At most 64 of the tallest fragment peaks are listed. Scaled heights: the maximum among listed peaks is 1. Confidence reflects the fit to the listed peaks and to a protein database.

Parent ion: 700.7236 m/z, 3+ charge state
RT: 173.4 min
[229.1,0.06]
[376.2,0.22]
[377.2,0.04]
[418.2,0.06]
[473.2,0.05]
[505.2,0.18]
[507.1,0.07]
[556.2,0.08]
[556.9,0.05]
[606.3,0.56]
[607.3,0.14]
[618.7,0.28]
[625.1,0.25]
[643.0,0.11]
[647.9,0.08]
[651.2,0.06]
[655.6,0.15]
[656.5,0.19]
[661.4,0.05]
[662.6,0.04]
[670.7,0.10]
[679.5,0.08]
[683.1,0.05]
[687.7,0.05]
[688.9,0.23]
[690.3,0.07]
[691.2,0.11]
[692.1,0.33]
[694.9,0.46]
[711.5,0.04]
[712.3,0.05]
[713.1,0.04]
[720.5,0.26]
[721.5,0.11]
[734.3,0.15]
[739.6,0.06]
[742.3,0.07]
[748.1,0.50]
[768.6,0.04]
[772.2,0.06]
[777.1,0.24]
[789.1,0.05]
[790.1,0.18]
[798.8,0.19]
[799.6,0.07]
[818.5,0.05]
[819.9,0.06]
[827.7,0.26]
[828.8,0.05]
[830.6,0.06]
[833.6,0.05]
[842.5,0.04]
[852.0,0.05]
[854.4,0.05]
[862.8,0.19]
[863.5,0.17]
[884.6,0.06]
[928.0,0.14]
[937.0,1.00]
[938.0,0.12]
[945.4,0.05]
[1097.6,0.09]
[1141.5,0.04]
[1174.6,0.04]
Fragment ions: 229.1 is b2; 376.2 is y1 or b3; 505.2 is y2; 556.2 is y8 2+; 606.3 is y3; 607.3 is y3 isotope; 625.1 is y15 3+; 656.5 is y10 2+; 661.4 is b6; 691.2 is b13 2+; 694.9 is p-H2O 3+; 720.5 is y11 2+; 748.1 is b14 2+; 777.1 is y12 2+; 798.8 is b15 2+; 827.7 is y13 2+; 862.8 is b16 2+ or y14 2+; 928.0 is y15-NH3 2+ or y15-H2O 2+; 937.0 is y15 2+
Suggested sequence: VEFATLQEALAHALTEK[TMT6plex] - confident
Modifications: a TMT 6/10/11-plex tag on K17
Chemical formula: C92[13C]4H155N22[15N]O29
Calculated mass: 2099.1466 Da
Bonds covered: 9 of 16
Observed mass: 2099.149 Da
Residues whose order the peaks leave open: V1-E2, F3-A4, E8-A9, L10-A13, E16-K17

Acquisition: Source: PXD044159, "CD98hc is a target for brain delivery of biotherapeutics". The biological material was derived from Homo sapiens. For digestion, trypsin was used. MS/MS on Orbitrap Fusion, fragmentation by CID. Expect fragment mass errors of up to 0.5 m/z.